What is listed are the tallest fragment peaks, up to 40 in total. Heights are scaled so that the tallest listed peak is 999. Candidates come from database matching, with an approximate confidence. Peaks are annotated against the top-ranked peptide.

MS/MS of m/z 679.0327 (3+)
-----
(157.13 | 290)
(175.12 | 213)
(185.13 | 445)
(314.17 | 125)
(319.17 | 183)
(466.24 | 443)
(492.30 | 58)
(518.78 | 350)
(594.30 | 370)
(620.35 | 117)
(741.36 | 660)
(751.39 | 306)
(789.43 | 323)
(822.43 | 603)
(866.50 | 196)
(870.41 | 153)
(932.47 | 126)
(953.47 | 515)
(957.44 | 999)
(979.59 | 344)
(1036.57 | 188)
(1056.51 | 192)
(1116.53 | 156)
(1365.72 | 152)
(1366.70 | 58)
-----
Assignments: y1 +R 175.12, y3 +GS 319.17, y4 +F 466.24, y5 +Q 594.30, y6 +F 741.36, y7 +E 870.41, y8 +S 957.44, y9 +V 1056.51, y12 +PVL 1365.72, b2 +LA 185.13, b3 +E 314.17, b8 866.50, b9 +L 979.59, a2 157.13
Peptide matches:
1) LAELDKPVLVSEFQFGSR (99%)
Elemental formula: C93H147N23O28; Monoisotopic mass: 2034.0786 Da; Error: -1.1 ppm; Explained intensity: 63%; Bond coverage: 12 of 17; Protein match: Hydrolase (PP_1126, Q88NS8); Position in protein: 668-685; Observed mass: 2034.076 Da

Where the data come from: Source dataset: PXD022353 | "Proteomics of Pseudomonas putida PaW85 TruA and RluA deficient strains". organism=Pseudomonas putida KT2440. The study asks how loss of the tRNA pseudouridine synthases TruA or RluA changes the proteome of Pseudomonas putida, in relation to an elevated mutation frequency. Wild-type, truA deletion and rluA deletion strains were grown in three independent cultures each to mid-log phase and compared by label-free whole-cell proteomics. Experimental condition: strain: PaW85 (KT2440 isogenic); material: whole cells; genotype: truA deletion; medium: M9 glucose + casamino acids; time: mid-log phase. Cleaved with trypsin. Measured on LTQ Orbitrap XL.